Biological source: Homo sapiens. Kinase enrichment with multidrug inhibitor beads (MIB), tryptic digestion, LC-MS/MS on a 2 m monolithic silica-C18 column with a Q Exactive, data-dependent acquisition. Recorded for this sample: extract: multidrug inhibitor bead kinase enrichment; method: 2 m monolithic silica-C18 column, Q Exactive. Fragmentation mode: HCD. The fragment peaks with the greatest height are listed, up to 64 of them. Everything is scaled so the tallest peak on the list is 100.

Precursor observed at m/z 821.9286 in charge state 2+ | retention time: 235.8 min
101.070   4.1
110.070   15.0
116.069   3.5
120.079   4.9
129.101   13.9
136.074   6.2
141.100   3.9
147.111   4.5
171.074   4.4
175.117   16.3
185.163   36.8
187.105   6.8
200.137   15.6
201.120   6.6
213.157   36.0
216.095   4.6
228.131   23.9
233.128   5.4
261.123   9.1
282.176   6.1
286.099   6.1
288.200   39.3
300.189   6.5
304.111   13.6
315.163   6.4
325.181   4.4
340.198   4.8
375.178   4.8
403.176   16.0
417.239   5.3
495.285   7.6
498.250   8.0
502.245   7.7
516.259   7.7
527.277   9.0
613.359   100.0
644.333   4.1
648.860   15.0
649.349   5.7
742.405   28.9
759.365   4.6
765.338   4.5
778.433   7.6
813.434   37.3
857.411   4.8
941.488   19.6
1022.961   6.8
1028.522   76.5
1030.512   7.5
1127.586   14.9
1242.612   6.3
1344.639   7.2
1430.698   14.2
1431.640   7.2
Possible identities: {"IVSTDVSQAEPVEIR": "secure"}
Precursor mass error: -9.0 ppm; Species: Homo sapiens; Order taken from the database: I1-V2, P11-V12
Identified fragments:
101.070   4.1 imm Q
110.070   15.0 unknown
116.069   3.5 unknown
120.079   4.9 unknown
129.101   13.9 unknown
136.074   6.2 unknown
141.100   3.9 unknown
147.111   4.5 unknown
171.074   4.4 unknown
175.117   16.3 y1
185.163   36.8 a2
187.105   6.8 internal-VS
200.137   15.6 unknown
201.120   6.6 unknown
213.157   36.0 b2
216.095   4.6 internal-SQ
228.131   23.9 unknown
233.128   5.4 unknown
261.123   9.1 unknown
282.176   6.1 b3-H2O
286.099   6.1 internal-STD-H2O
288.200   39.3 y2
300.189   6.5 b3
304.111   13.6 internal-STD
315.163   6.4 internal-VSQ
325.181   4.4 unknown
340.198   4.8 unknown
375.178   4.8 unknown
403.176   16.0 internal-VSTD
417.239   5.3 y3
495.285   7.6 unknown
498.250   8.0 b5-H2O
502.245   7.7 unknown
516.259   7.7 b5
527.277   9.0 unknown
613.359   100.0 y5
644.333   4.1 unknown
648.860   15.0 unknown
649.349   5.7 unknown
742.405   28.9 y6
759.365   4.6 unknown
765.338   4.5 unknown
778.433   7.6 unknown
813.434   37.3 y7
857.411   4.8 unknown
941.488   19.6 y8
1022.961   6.8 unknown
1028.522   76.5 y9
1030.512   7.5 unknown
1127.586   14.9 y10
1242.612   6.3 y11
1344.639   7.2 unknown
1430.698   14.2 y13
1431.640   7.2 unknown